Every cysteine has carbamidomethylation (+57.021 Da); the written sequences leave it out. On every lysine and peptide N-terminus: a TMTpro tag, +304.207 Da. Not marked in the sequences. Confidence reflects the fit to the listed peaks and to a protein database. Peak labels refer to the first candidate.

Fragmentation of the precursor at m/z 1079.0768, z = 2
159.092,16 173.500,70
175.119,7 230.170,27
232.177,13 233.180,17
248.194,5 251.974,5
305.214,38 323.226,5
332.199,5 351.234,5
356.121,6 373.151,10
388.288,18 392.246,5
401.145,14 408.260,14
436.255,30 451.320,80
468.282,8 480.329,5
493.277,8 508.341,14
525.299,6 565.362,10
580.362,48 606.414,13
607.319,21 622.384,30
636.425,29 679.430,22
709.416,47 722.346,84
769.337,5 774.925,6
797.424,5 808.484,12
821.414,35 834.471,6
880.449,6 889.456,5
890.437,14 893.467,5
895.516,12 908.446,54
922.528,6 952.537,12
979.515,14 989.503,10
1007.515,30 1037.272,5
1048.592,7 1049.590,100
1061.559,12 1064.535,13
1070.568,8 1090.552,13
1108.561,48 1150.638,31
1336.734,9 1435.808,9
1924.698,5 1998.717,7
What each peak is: y9 = 1049.590, b4 = 722.346, y1 = 451.320, b6 = 908.446, b8 = 1108.561, y5 = 709.416, intact tag = 305.214, b5 = 821.414, y10 = 1150.638, y4 = 622.384, b1 = 436.255, b7 = 1007.515, b3 = 607.319, a1 = 408.260, b6-H2O = 890.437, y2 = 508.341, a7 = 979.515, b8-H2O = 1090.552, y8 = 952.537, y6 = 808.484, y7 = 895.516, y3 = 565.362, b7-H2O = 989.503, y12 = 1336.734, y13 = 1435.808, prec-NH3++ = 1070.568, b2 = 493.277, y9++ = 525.299, a6 = 880.449
Best candidate: MGNDVSVTPGSVSGGGK 0.99
Monoisotopic mass: 2156.1393 Da
Matched intensity: 64%
Bond coverage: 16 of 16
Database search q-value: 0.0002
Protein match: Inter-alpha-trypsin inhibitor heavy chain 5 (Itih5, M0RAR2)
Organism: Rattus norvegicus

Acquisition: Species sampled: Rattus norvegicus. The sample: material: whole brain. Peptides were generated by digestion with trypsin. The instrument in this experiment was Orbitrap Fusion; ions were fragmented by HCD.